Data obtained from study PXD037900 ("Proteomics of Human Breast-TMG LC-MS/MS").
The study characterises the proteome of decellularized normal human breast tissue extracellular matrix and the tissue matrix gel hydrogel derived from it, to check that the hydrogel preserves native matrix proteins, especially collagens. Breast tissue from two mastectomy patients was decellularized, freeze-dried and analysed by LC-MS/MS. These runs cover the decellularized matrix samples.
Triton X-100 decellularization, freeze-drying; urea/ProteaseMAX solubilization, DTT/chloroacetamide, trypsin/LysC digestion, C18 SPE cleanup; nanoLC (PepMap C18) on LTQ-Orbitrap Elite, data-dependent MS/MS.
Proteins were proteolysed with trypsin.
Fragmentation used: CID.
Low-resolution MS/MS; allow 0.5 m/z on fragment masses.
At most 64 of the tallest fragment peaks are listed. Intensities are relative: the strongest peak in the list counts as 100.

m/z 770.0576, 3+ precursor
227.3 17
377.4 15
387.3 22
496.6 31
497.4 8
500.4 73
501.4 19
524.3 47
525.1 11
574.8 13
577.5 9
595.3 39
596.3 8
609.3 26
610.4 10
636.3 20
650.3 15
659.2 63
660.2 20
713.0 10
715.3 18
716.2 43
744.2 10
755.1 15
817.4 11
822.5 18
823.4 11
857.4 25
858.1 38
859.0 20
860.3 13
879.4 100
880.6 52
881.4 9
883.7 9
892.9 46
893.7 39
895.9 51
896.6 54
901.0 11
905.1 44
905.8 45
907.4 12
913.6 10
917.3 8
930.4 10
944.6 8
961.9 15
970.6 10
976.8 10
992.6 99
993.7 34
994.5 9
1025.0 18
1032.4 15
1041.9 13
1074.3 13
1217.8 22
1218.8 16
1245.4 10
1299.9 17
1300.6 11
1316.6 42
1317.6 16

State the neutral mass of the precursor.
It comes to 2307.151 Da, via (m/z − 1.00728) × 3.

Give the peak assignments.
227.3 -> b2 | 377.4 -> y3 | 500.4 -> b5 | 501.4 -> b5 isotope | 524.3 -> y4 | 525.1 -> y4 isotope | 574.8 -> y11^2 | 595.3 -> y5 | 596.3 -> y5 isotope | 609.3 -> b12^2 | 659.2 -> b13^2 | 715.3 -> b14^2 | 744.2 -> b15^2 | 822.5 -> y7 | 823.4 -> y7 isotope | 857.4 -> b17^2 | 879.4 -> y8 | 892.9 -> b18^2 | 905.1 -> y17^2 | 970.6 -> y18^2 | 992.6 -> y9 | 993.7 -> y9 isotope | 1041.9 -> y20^2 | 1316.6 -> b13 | 1317.6 -> b13 isotope

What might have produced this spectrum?
ILAAMPATNYNGVIGNIAFDDK - confident

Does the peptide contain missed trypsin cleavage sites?
The peptide contains none.